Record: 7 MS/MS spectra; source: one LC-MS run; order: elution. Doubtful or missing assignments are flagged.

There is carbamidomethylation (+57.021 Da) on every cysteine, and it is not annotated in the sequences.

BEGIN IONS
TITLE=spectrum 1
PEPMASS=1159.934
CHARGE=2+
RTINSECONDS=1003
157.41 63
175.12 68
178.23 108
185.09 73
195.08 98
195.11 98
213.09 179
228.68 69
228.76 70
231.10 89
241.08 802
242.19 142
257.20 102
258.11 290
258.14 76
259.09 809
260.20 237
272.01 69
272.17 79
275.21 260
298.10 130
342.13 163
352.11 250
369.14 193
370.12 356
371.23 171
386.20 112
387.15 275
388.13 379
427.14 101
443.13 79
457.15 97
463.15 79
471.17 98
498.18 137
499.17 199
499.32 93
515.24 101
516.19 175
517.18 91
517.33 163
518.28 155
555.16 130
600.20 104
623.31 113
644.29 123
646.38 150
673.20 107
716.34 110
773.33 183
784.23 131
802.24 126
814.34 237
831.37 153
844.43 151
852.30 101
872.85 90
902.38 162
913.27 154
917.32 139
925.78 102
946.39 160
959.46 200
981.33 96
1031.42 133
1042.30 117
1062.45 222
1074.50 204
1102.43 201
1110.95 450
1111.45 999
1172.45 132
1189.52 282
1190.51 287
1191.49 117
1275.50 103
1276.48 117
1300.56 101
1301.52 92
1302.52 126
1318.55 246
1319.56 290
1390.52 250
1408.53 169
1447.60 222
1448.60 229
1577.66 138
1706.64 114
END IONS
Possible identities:
1. KGAEEEEEEEDDDS[Phospho]EEEIK (99%)
Marked peaks: y2 = 260.20, y4 = 518.28, b4 = 386.20, b5 = 515.24, b6 = 644.29, b7 = 773.33, b8 = 902.38, b9 = 1031.42, b11 = 1275.50, b12 = 1390.52, y2-H2O = 242.19, y3-H2O = 371.23, y6-H3PO4 = 716.34, y7-H3PO4 = 831.37, y8-H3PO4 = 946.39, y14-H3PO4 = 1706.64, b15-H3PO4++ = 852.30, p-H3PO4++ = 1110.95, p-H3PO4++ isotope = 1111.45

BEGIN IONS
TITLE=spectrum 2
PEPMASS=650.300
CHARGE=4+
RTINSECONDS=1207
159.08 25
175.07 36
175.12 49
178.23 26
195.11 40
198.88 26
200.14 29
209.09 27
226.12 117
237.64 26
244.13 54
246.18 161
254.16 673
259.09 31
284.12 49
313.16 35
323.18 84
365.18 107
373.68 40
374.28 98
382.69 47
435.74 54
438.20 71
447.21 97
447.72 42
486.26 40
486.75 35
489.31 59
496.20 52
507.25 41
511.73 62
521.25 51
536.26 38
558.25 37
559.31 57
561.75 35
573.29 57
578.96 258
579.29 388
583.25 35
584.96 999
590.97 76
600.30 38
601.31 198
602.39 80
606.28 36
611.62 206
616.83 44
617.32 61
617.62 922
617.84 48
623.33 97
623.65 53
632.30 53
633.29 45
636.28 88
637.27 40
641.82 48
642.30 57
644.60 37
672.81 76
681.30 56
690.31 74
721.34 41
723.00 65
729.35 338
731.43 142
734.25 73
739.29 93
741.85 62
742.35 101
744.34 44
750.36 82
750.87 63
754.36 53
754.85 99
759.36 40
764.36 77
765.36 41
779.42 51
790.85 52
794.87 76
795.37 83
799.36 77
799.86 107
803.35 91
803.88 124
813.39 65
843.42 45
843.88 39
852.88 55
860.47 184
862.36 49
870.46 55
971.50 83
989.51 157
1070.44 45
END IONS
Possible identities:
1. DSVMHQKDEALDEENKPGGQQDK (60%)
2. other (40%)
Marked peaks: y6 = 632.30, y7 = 729.35, y7++ = 365.18, y9 = 971.50, y9++ = 486.26, y12++ = 672.81, b9 = 1070.44, y2-H2O = 244.13, y5-NH3 = 558.25, y11-H2O++ = 606.28, b3-H2O = 284.12, b15-H2O++ = 862.36, a2 = 175.07

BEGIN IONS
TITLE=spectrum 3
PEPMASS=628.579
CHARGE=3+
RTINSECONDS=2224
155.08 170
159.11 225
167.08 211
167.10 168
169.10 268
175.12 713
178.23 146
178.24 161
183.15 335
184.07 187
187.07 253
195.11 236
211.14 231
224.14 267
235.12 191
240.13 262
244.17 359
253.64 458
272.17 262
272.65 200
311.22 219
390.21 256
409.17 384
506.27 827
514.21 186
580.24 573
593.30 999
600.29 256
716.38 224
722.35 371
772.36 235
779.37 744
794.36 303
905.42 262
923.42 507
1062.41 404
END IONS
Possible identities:
1. T[Phospho]HSTSS[Phospho]SIGSGESPFSR (15%)
2. T[Phospho]HSTS[Phospho]SSIGSGESPFSR (15%)
3. T[Phospho]HS[Phospho]TSSSIGSGESPFSR (10%)
4. T[Phospho]HSTSSS[Phospho]IGSGESPFSR (10%)
5. other (50%)
Localization is not certain.
Marked peaks for the leading candidate: y1 = 175.12, y4 = 506.27, y4++ = 253.64, y5 = 593.30, y6 = 722.35, y7 = 779.37, y9 = 923.42, y9-H2O = 905.42, GE internal = 187.07

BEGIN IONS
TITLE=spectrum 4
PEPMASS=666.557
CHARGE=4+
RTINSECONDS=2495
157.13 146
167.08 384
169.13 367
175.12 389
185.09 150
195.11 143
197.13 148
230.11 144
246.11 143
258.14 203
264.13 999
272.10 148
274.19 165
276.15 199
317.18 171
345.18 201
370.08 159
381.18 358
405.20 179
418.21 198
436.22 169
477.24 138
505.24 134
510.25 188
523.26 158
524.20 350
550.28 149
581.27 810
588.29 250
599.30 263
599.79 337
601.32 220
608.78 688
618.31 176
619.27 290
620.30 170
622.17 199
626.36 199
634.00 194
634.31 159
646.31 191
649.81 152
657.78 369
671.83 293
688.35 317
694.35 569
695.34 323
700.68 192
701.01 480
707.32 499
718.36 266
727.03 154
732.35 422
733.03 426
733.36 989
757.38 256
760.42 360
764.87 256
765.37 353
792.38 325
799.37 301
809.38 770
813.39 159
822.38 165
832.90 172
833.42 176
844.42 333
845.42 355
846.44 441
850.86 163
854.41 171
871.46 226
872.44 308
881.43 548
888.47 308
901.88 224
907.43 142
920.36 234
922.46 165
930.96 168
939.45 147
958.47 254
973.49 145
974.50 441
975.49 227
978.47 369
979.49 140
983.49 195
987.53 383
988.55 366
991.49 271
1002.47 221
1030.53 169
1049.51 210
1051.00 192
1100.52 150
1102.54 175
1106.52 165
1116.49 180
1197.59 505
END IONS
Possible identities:
1. MAS[Phospho]PPPSGPPSAAHTPFHQSPVEEK (98%)
Marked peaks: y2 = 276.15, y3 = 405.20, y5 = 601.32, y6 = 688.35, y8++ = 477.24, y9 = 1100.52, y10 = 1197.59, y10++ = 599.30, y11++ = 649.81, y12++ = 718.36, y15++ = 832.90, y16++ = 881.43, y17+++ = 620.30, y18++ = 958.47, y20+++ = 700.68, y21+++ = 733.03, y22+++ = 765.37, b3 = 370.08, y2-H2O = 258.14, y7-NH3 = 799.37, y16-H2O++ = 872.44, b3-H3PO4 = 272.10, b8-H3PO4 = 707.32, b14-H3PO4++ = 634.31, b16-H3PO4++ = 733.36, b19-H3PO4++ = 939.45, PPPSG internal = 436.22, PFHQ internal = 510.25
Another precursor seems to contribute: GATQQILDEAER (2+, m/z 665.84): y1 = 175.12, b3 = 230.11, y5 = 619.27, y6 = 732.35, y8 = 973.49

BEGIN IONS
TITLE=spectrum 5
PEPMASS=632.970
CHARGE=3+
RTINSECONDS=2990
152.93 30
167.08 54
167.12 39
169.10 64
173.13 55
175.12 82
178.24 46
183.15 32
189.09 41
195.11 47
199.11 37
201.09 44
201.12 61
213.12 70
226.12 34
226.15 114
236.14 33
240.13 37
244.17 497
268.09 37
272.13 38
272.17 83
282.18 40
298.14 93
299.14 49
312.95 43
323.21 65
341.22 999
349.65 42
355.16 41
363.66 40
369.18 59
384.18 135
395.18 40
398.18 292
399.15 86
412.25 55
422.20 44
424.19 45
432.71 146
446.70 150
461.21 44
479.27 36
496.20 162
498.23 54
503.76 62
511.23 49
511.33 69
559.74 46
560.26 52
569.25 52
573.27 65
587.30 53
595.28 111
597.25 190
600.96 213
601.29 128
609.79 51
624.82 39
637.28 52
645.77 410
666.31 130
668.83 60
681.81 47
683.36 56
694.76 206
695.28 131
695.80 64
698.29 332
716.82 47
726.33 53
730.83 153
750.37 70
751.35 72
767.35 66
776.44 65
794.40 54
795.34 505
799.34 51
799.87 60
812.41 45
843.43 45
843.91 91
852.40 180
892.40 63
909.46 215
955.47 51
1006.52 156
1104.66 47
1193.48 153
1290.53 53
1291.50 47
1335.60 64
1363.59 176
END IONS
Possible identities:
1. ISVYYNEAT[Phospho]GGKYVPR (90%)
Marked peaks: y1 = 175.12, y2 = 272.17, y7 = 776.44, y13++ = 799.34, y15++ = 892.40, b2 = 201.12, b12 = 1363.59, y11-H3PO4++ = 587.30, y12-H3PO4++ = 668.83, y13-H3PO4++ = 750.37, y15-H3PO4++ = 843.43, b3-H2O = 282.18, a2 = 173.13, a12 = 1335.60

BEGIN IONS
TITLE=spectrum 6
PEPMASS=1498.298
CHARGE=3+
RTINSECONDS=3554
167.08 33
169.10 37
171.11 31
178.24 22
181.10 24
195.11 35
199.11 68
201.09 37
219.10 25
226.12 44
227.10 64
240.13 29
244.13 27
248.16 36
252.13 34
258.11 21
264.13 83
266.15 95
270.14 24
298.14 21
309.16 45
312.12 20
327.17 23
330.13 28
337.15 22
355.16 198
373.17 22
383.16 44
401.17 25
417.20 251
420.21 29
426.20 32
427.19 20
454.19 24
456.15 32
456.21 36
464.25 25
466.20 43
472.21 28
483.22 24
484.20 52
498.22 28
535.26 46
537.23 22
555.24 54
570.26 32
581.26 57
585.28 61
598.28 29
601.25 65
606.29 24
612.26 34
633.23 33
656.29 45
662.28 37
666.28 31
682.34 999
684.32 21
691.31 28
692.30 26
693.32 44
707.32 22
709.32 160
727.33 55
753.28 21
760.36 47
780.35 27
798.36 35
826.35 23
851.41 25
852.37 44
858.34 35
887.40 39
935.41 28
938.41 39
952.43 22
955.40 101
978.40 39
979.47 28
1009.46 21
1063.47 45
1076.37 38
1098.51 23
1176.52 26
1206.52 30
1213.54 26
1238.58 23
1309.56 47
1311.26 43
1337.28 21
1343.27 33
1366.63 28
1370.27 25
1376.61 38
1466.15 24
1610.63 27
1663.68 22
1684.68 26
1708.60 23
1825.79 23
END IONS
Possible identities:
1. MAS[Phospho]PPPSGPPSAAHTPFHQS[Phospho]PVEEKSEPQDFQEDSWGDTK (15%)
2. MAS[Phospho]PPPSGPPSAAHTPFHQSPVEEKS[Phospho]EPQDFQEDSWGDTK (10%)
3. MAS[Phospho]PPPSGPPSAAHT[Phospho]PFHQSPVEEKSEPQDFQEDSWGDTK (5%)
4. other (70%)
Localization is not certain.
Marked peaks for the leading candidate: y2 = 248.16, y4 = 420.21, y5 = 606.29, y6 = 693.32, y11-H2O = 1309.56, y14-H2O = 1663.68, b8-H3PO4 = 707.32

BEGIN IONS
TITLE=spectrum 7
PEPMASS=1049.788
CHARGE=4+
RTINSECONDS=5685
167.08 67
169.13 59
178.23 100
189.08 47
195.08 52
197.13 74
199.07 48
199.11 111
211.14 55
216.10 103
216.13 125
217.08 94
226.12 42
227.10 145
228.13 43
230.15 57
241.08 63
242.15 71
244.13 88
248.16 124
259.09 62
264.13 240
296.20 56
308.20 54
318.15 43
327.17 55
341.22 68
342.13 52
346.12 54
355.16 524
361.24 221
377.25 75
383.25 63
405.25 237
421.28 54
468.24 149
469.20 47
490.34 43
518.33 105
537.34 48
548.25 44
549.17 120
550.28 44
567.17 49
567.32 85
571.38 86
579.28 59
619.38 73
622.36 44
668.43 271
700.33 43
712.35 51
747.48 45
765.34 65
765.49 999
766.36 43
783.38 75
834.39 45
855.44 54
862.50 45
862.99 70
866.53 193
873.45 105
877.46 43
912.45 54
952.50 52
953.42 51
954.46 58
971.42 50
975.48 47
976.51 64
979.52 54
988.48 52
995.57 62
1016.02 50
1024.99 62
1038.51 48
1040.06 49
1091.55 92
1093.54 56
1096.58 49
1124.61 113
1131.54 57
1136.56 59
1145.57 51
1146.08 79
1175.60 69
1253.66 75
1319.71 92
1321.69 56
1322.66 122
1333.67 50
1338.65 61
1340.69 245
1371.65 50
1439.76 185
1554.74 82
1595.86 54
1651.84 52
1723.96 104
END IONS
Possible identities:
1. SQS[Phospho]PSPPPLPEDLEKAPVVLQPEQIVSEEETPPPLLTK (50%)
2. SQSPS[Phospho]PPPLPEDLEKAPVVLQPEQIVSEEETPPPLLTK (40%)
Localization is not certain.
Marked peaks for the leading candidate: y2 = 248.16, y3 = 361.24, y5 = 571.38, y6 = 668.43, y7 = 765.49, y7++ = 383.25, y8 = 866.53, y9 = 995.57, y10 = 1124.61, y11 = 1253.66, y12 = 1340.69, y13 = 1439.76, b2 = 216.10, b5 = 567.17, b9 = 971.42, b18++ = 975.48, b19++ = 1024.99, b21++ = 1145.57, b24++ = 1322.66, y2-H2O = 230.15, y7-H2O = 747.48, b2-NH3 = 199.07, b5-H3PO4 = 469.20, b5-H2O = 549.17, b9-H3PO4 = 873.45, b9-H2O = 953.42, b21-H3PO4++ = 1096.58, b21-H2O++ = 1136.56, PV-CO internal = 169.13, PV internal = 197.13, TP internal = 199.11, PL internal = 211.14, SE internal = 217.08, QP internal = 226.12, PE internal = 227.10, EE-H2O internal = 241.08, LQ internal = 242.15, EE internal = 259.09, PVV internal = 296.20, PPL internal = 308.20, VLQ internal = 341.22, PED internal = 342.13, SEE internal = 346.12, QPE internal = 355.16, PPPL internal = 405.25, PPLL internal = 421.28, LQPE internal = 468.24, PPPLL internal = 518.33, PVVLQ internal = 537.34, PEQIV internal = 567.32, PPPLLT internal = 619.38, PEDLEK internal = 712.35, b21++ isotope = 1146.08

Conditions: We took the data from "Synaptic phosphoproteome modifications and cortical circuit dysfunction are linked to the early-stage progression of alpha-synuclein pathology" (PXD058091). The sample is from Mus musculus. Sample details: strain: C57; material: sensorimotor cortex homogenate; treatment: alpha-synuclein preformed fibrils; time: 3 months post-injection; extract: phosphopeptide enrichment (PolyMAC). The proteins had been digested by trypsin. Instrument used: Orbitrap Fusion Lumos. Fragmentation used: HCD.